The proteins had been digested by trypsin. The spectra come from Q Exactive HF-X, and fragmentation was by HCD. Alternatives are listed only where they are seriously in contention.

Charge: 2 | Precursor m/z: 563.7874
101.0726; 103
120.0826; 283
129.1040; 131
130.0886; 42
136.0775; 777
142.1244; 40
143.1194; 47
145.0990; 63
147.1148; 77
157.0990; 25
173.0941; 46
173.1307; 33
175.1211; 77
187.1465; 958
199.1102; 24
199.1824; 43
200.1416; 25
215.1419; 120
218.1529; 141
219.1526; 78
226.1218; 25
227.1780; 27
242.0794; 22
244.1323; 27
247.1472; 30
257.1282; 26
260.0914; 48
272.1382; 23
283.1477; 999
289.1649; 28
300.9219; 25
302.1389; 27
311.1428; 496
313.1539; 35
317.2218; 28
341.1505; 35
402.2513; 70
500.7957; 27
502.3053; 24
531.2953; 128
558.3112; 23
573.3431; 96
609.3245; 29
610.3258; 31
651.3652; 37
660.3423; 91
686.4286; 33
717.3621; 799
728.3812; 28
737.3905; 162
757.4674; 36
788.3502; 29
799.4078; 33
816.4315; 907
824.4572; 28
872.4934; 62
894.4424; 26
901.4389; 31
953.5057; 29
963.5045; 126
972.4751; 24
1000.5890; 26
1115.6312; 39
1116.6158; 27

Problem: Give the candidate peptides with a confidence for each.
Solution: YFVGEELNR, confident, 99%

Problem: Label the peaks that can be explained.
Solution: imm. F = 120.0826; int VG-28 = 129.1040; imm. Y = 136.0775; int VG = 157.0990; y1 = 175.1211; int FV-28 = 219.1526; int FV = 247.1472; y2-17 = 272.1382; a2 = 283.1477; y2 = 289.1649; b2 = 311.1428; y3 = 402.2513; y4 = 531.2953; y5 = 660.3423; y6 = 717.3621; y7-17 = 799.4078; y7 = 816.4315; y8 = 963.5045
Apparently also in the isolation window: TIGDSVDKDAIANAVAK, charge 3, m/z 563.31; its peaks: y1 = 147.1148; b2 = 215.1419; y2 = 218.1529; y3 = 317.2218; y5 = 502.3053; y6 = 573.3431; y7 = 686.4286; y8 = 757.4674; y9 = 872.4934; y10 = 1000.5890